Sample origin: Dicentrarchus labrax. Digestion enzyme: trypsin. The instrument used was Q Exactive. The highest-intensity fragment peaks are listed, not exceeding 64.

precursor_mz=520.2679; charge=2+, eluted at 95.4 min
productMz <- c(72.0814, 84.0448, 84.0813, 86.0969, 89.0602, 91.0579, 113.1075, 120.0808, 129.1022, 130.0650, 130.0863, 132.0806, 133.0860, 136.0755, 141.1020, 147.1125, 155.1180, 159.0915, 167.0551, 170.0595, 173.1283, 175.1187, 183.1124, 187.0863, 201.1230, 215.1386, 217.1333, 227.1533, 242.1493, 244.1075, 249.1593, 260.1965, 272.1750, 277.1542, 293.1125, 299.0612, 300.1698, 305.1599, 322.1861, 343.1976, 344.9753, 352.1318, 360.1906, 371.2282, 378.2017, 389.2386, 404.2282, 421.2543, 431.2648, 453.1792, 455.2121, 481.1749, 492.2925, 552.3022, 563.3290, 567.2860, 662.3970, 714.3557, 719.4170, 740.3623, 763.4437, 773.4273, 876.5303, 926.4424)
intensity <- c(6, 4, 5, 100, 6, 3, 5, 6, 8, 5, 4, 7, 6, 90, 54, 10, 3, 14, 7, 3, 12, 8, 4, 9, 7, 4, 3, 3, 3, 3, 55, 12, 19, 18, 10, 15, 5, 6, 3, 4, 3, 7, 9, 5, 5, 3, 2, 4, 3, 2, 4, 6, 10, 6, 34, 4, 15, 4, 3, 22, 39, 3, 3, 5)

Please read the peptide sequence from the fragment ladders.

The precursor, m/z 520.2679 with charge state 2+, has neutral mass 1038.521 Da.

The y ions, taken from the C-terminus, build up from water plus a proton (19.018):
y1 147.1125: +128.0947 = K
y2 260.1965: +113.0840 = L/I
y3 389.2386: +129.0421 = E
y4 552.3022: +163.0636 = Y
y6 740.3623: +188.0601 = tentatively G + M, or S + T, order unknown
y7 926.4424: +186.0801 = W
From the last y ion to the whole peptide (MH+): 113.09 = L/I

Partial sequence: LW(188.0601 Da)YELK. Leu and Ile weigh the same, so both are written L.

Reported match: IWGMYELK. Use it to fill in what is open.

GM weighs 188.062, for the gap of 188.0601.
Its calculated mass is 1038.521 Da, and the precursor gives 1038.521.

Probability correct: 99%
Fragment ions: 84.0448 is imm(E-18), 84.0813 is imm(K-17), 86.0969 is imm(L/I), 129.1022 is y1-18, 130.0863 is y1-17, 136.0755 is imm(Y), 147.1125 is y1, 159.0915 is imm(W), 260.1965 is y2, 272.1750 is a2, 300.1698 is b2, 352.1318 is internal-GMY, 371.2282 is y3-18, 389.2386 is y3, 455.2121 is y7-17^2, 481.1749 is internal-GMYE, 552.3022 is y4, 740.3623 is y6, 926.4424 is y7
Looks chimeric with: YLTVAAVFR (2+, m/z 520.30): 175.1187 is y1, 277.1542 is b2, 322.1861 is y2, 378.2017 is b3, 421.2543 is y3, 492.2925 is y4, 563.3290 is y5, 662.3970 is y6, 763.4437 is y7, 876.5303 is y8